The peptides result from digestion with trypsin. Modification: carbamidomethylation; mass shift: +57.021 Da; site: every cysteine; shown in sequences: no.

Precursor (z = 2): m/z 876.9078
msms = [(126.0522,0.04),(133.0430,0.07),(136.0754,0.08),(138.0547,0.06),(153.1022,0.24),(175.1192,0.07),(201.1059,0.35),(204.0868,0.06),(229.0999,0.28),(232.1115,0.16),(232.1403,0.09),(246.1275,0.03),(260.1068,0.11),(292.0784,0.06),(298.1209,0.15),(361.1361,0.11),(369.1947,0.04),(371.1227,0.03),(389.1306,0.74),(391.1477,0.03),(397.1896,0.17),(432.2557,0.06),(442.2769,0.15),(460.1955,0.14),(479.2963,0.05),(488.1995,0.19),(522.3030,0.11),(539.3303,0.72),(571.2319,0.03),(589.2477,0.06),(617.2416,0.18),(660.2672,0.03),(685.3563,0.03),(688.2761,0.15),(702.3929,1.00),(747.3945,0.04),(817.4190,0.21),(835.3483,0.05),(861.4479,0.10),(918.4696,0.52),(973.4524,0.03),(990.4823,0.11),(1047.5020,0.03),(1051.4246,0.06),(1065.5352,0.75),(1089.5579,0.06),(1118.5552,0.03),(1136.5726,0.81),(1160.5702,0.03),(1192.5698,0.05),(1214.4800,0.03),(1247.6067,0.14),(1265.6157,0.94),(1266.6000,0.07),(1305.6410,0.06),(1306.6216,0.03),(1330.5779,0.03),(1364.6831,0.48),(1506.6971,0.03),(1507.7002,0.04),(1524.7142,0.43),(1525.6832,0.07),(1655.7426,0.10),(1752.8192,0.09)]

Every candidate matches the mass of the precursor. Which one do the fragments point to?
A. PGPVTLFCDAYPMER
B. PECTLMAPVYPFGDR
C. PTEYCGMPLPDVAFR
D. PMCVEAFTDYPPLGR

The peptide is PMCVEAFTDYPPLGR (D).

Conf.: almost certain
Annotation: C(cam) immonium (133.0430), Y immonium (136.0754), y(1) (175.1192), a(2) (201.1059), b(2) (229.0999), internal CV-CO (232.1115), y(2) (232.1403), internal CV (260.1068), internal MC (292.0784), a(3) (361.1361), b(3)-H2O (371.1227), b(3) (389.1306), internal MCV (391.1477), y(4) (442.2769), b(4) (488.1995), y(5)-NH3 (522.3030), y(5) (539.3303), a(5) (589.2477), b(5) (617.2416), b(6) (688.2761), y(6) (702.3929), y(7) (817.4190), b(7) (835.3483), y(8) (918.4696), b(9) (1051.4246), y(9) (1065.5352), y(10)-H2O (1118.5552), y(10) (1136.5726), b(10) (1214.4800), y(11)-H2O (1247.6067), y(11) (1265.6157), y(12) (1364.6831), y(13)-H2O (1506.6971), y(13)-NH3 (1507.7002), y(13) (1524.7142), y(14) (1655.7426)